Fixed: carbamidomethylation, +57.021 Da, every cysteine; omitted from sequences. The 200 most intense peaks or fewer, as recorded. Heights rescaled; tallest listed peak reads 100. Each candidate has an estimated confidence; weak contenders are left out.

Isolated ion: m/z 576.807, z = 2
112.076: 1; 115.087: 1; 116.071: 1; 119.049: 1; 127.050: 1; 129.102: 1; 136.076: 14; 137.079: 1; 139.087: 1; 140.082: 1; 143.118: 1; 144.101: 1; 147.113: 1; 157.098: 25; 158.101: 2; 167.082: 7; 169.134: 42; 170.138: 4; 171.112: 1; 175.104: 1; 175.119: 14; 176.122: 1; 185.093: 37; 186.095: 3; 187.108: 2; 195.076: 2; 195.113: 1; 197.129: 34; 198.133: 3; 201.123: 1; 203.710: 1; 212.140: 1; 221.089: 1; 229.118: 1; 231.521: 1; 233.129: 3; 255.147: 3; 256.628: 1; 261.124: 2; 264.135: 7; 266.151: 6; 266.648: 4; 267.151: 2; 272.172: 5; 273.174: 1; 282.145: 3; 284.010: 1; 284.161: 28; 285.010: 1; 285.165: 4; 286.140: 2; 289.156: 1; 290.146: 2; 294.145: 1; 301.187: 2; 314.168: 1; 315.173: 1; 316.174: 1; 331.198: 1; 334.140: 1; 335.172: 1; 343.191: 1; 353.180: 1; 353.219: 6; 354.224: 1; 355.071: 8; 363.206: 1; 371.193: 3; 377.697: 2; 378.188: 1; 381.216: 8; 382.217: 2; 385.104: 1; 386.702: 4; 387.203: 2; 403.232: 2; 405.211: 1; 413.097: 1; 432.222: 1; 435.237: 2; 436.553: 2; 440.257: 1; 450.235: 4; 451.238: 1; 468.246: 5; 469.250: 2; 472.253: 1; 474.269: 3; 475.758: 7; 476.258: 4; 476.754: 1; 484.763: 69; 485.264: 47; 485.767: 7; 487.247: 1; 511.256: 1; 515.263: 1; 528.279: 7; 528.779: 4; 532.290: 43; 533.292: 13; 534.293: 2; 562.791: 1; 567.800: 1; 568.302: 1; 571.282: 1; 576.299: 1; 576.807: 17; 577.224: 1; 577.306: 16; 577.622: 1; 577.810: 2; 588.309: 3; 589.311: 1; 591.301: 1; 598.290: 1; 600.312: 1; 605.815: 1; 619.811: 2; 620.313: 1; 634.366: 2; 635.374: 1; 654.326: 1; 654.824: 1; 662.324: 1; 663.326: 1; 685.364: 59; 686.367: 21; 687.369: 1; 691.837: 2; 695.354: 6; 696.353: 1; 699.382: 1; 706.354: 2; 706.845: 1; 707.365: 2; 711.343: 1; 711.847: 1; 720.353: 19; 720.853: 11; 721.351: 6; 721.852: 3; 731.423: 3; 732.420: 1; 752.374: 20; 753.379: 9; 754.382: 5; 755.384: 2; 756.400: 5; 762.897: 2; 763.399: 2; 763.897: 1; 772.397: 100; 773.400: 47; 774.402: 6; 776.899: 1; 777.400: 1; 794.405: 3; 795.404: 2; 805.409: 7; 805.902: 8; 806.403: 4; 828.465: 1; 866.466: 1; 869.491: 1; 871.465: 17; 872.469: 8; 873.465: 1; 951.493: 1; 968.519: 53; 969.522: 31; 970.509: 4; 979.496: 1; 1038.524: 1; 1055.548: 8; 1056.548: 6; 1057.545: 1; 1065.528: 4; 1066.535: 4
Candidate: PSPVSPNALDR (very strong)
Modifications: none | Calculated monoisotopic mass: 1151.5935 Da | Explained intensity: 74% | Backbone bonds with an ion: 10 of 10 | Stretches of unproven order: none
Assigned peaks: a_2 = 157.10, a_2 iso1 = 158.10, b_2-H2O = 167.08, int. PV-CO = 169.13, int. PV-CO iso1 = 170.14, y_1 = 175.12, y_1 iso1 = 176.12, b_2 = 185.09, b_2 iso1 = 186.10, int. VS = 187.11, int. PV = 197.13, int. PV iso1 = 198.13, int. LD-CO = 201.12, int. LD = 229.12, b_3-H2O = 264.14, int. SPV-H2O = 266.15, int. SPV-H2O iso1 = 267.15, b_3 = 282.15, int. SPV = 284.16, int. SPV iso1 = 285.17, y_2 = 290.15, a_4 = 353.22, a_4 iso1 = 354.22, b_4-H2O = 363.21, int. SPVS = 371.19, y_7-H2O++ = 377.70, y_7-NH3++ = 378.19, b_4 = 381.22, b_4 iso1 = 382.22, y_7++ = 386.70, y_7++ iso1 = 387.20, y_3 = 403.23, b_5-H2O = 450.24, b_5-H2O iso1 = 451.24, b_5 = 468.25, b_5 iso1 = 469.25, y_4 = 474.27, y_9-H2O++ = 475.76, y_9-H2O++ iso1 = 476.26, y_9++ = 484.76, y_9++ iso1 = 485.26, y_9++ iso2 = 485.77, int. PNALD = 511.26, y_10++ = 528.28, y_10++ iso1 = 528.78, parent-H2O++ = 567.80, parent-H2O++ iso1 = 568.30, y_5-NH3 = 571.28, parent++ = 576.81, parent++ iso1 = 577.31, parent++ iso2 = 577.81, y_5 = 588.31, y_5 iso1 = 589.31, y_6 = 685.36, y_6 iso1 = 686.37, y_6 iso2 = 687.37, y_7 = 772.40, y_7 iso1 = 773.40, y_7 iso2 = 774.40, y_8 = 871.47, y_8 iso1 = 872.47, y_8 iso2 = 873.47, y_9-NH3 = 951.49, y_9 = 968.52, y_9 iso1 = 969.52, y_10-NH3 = 1038.52, y_10 = 1055.55, y_10 iso1 = 1056.55, y_10 iso2 = 1057.55

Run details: Derived from Homo sapiens. MS/MS fragmentation: HCD.